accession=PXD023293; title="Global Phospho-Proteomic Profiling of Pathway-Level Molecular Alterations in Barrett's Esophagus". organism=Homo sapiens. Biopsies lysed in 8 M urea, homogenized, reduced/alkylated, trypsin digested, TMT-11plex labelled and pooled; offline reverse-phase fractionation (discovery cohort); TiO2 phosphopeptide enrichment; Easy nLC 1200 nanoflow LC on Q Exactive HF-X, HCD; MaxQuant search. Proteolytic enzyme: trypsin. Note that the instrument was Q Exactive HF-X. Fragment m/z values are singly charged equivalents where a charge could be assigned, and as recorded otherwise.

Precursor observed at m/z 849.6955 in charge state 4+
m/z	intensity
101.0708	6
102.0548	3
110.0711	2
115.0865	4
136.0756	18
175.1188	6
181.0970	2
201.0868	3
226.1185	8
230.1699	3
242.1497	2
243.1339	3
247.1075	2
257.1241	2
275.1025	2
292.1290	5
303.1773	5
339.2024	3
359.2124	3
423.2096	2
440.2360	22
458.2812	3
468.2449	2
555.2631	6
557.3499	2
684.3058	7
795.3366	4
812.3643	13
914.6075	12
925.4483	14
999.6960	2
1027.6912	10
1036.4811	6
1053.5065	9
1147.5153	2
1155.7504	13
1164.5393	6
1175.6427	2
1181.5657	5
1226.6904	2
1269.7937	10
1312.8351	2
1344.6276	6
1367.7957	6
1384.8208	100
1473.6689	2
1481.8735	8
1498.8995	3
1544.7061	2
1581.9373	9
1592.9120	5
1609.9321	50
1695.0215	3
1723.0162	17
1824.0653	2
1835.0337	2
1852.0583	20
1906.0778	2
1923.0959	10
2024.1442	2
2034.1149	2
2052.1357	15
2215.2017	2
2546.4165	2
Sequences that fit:
* [TMT6plex]-EVVK[TMT6plex]LQNDPQLEAEYQQLQEDHQR [0.99]
PTMs: a TMT 6/10/11-plex tag on the N-terminus and a TMT 6/10/11-plex tag on K4 | Chemical formula: C141[13C]8H237N39[15N]2O49 | Calculated mass: 3394.7523 Da | Share of listed intensity explained: 95% | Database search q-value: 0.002 | From protein: Periplakin (PPL, O60437) | Order not shown by the fragments: none
Peak labels:
  101.0708 imm(Q)
  102.0548 imm(E)
  110.0711 imm(H)
  136.0756 imm(Y)
  175.1188 y1
  201.0868 int(EA)
  226.1185 int(PQ)
  230.1699 whole tag
  242.1497 int(LQ)
  243.1339 int(LE)
  257.1241 int(QQ)
  292.1290 int(YQ)
  303.1773 y2
  339.2024 int(PQL)
  359.2124 b1
  423.2096 y3-NH3
  440.2360 y3
  458.2812 b2
  468.2449 int(PQLE)
  555.2631 y4
  557.3499 b3
  684.3058 y5
  795.3366 y6-NH3
  812.3643 y6
  914.6075 b4
  925.4483 y7
  999.6960 a5
  1027.6912 b5
  1036.4811 y8-NH3
  1053.5065 y8
  1155.7504 b6
  1164.5393 y9-NH3
  1181.5657 y9
  1269.7937 b7
  1344.6276 y10
  1367.7957 b8-NH3
  1384.8208 b8
  1473.6689 y11
  1481.8735 b9
  1544.7061 y12
  1581.9373 a10
  1592.9120 b10-NH3
  1609.9321 b10
  1695.0215 a11
  1723.0162 b11
  1824.0653 a12
  1835.0337 b12-NH3
  1852.0583 b12
  1906.0778 b13-NH3
  1923.0959 b13
  2024.1442 a14
  2034.1149 b14-H2O
  2052.1357 b14
  2215.2017 b15